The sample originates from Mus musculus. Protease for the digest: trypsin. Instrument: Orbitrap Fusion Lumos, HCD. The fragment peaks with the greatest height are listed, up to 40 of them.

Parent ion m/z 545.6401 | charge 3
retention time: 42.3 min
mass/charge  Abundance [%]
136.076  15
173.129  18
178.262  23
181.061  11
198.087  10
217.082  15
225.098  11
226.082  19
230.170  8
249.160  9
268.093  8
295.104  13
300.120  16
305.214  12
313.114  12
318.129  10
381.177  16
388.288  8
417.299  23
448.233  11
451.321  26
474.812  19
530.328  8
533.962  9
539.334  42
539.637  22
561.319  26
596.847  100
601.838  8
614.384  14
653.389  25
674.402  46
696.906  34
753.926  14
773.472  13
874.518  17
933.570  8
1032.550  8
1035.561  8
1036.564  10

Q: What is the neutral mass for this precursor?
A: In daltons, 1633.898, from (m/z − 1.00728) × 3.

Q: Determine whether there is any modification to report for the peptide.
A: Yes. To report: a TMTpro tag on K11.

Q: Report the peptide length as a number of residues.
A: It has 11 residues.

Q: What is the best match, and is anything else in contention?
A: QNSLDEDLIRK(+304.21)
P(correct): 99%
Runners-up: none

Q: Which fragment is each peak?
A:
- 596.847: y7++
- 539.334: y6++
- 696.906: y9++
- 451.321: y1
- 653.389: y8++
- 417.299: y4++
- 539.637: precursor-H2O+++
- 474.812: y5++
- 226.082: b2-NH3
- 753.926: y10++
- 313.114: b3-NH3
- 305.214: whole tag
- 225.098: b2-H2O
- 530.328: y6-H2O++

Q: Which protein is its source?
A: Ubiquitin-like modifier-activating enzyme 1 (Uba1, Q02053), residues 375 to 385.

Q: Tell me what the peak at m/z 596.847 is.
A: The peak at m/z 596.847 is y7++: the last 7 residues (DEDLIRK), charge 2+.